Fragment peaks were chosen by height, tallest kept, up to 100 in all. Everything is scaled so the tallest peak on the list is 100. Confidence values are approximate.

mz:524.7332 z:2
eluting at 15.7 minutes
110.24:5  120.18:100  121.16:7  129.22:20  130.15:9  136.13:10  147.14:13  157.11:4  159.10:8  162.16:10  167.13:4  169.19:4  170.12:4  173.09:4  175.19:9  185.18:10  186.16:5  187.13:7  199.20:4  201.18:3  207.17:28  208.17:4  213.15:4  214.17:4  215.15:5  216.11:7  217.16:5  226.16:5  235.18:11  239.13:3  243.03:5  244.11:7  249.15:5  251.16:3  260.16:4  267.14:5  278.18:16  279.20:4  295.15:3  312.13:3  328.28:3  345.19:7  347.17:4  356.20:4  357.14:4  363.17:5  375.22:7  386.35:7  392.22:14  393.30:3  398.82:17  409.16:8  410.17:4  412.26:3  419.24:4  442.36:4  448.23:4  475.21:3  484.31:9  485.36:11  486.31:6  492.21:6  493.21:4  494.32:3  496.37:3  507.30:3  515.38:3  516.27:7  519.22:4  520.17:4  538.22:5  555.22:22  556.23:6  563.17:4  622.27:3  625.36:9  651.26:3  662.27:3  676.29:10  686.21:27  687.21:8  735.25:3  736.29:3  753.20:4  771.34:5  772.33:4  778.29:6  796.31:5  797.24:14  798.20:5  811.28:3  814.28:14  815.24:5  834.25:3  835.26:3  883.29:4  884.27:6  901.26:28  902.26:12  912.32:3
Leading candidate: FSQMYNMK (confident, 99%)
Modifications: none | Formula: C46H69N11O13S2 | Mass error: +0.1 ppm | Bonds covered: 7 of 7 | From protein: Zinc finger protein ZIPIC (ZIPIC, Q9VAB8) | Species: Drosophila melanogaster | Measured neutral mass: 1047.452 Da
Peak labels:
136.13 imm(Y)
147.14 y1
207.17 a2
235.18 b2
278.18 y2
345.19 b3-H2O
363.17 b3
392.22 y3
393.30 y3 isotope
555.22 y4
556.23 y4 isotope
686.21 y5
687.21 y5 isotope
771.34 b6
772.33 b6 isotope
797.24 y6-NH3
798.20 y6-NH3 isotope
814.28 y6
815.24 y6 isotope
901.26 y7

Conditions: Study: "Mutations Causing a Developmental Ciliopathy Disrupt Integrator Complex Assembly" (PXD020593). The study covers Drosophila melanogaster and Homo sapiens. Sample details: strain: S2. Peptides were produced with trypsin as the protease. The measurements were made on Orbitrap Fusion. Fragment tolerance: 0.5 m/z.